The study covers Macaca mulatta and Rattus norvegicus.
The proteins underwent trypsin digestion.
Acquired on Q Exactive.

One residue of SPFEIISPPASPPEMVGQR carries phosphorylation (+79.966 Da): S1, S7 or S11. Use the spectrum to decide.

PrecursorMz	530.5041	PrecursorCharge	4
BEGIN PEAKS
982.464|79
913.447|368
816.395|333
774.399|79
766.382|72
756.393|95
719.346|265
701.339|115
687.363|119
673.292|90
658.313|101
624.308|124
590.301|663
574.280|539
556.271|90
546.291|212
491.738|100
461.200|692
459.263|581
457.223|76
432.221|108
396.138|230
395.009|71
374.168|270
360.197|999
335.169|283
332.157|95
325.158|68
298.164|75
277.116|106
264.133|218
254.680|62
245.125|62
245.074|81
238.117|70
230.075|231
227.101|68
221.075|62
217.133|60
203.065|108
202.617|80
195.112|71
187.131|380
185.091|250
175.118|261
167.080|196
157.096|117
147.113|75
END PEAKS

Modification at S11 explains y12++ at 673.292 and b7 at 774.399; modification at S7 does not. Fits S11, not S1: b2 at 185.091, b4 at 461.200 and b5 at 574.280. S11 bears the modification, and the peptide is SPFEIISPPAS[Phospho]PPEMVGQR.

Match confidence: confident, 99%
Marked peaks:
  157.096 a2
  167.080 b2-H2O
  175.118 y1
  185.091 b2
  195.112 internal PP
  217.133 internal PF-CO
  227.101 internal PE
  245.125 internal PF
  277.116 internal FE
  332.157 b3
  360.197 y3
  374.168 internal PFE
  457.223 y8++
  459.263 y4
  461.200 b4
  491.738 y9-H3PO4++
  546.291 a5
  556.271 b5-H2O
  574.280 b5
  590.301 y5
  624.308 y12-H3PO4++
  673.292 y12++
  687.363 b6
  701.339 y6-H2O
  719.346 y6
  756.393 b7-H2O
  774.399 b7
  816.395 y7
  913.447 y8
  982.464 y9-H3PO4